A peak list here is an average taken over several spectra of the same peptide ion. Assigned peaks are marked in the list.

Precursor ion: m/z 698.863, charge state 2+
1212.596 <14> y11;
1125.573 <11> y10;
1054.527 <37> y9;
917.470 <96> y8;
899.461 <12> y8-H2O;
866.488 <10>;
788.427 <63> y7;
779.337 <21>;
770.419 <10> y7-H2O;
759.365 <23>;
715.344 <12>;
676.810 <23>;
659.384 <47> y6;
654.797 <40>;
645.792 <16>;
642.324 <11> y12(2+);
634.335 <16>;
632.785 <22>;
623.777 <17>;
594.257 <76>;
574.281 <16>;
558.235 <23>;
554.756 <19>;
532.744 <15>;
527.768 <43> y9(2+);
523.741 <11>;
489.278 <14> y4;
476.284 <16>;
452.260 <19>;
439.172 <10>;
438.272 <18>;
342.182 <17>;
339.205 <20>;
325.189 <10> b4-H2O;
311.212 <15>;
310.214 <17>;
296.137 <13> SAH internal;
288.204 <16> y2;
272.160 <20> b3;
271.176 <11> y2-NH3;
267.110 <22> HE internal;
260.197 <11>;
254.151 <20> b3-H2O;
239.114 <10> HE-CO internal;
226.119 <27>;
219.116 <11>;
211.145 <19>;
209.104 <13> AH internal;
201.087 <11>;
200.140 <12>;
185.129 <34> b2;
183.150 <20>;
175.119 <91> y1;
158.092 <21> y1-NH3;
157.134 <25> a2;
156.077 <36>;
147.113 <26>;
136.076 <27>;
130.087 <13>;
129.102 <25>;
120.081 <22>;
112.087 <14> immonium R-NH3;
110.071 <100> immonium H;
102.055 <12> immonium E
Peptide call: LASAHEEGLSNLR
P(correct): 99%
Molecular formula: C58H97N19O21
Intensity explained: 51%
Source protein: tRNA (guanine-N(7)-)-methyltransferase (trmB, P0A8I5)
Organism: Escherichia coli

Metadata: Origin (species): Escherichia coli. The technique used to fragment the peptides was HCD.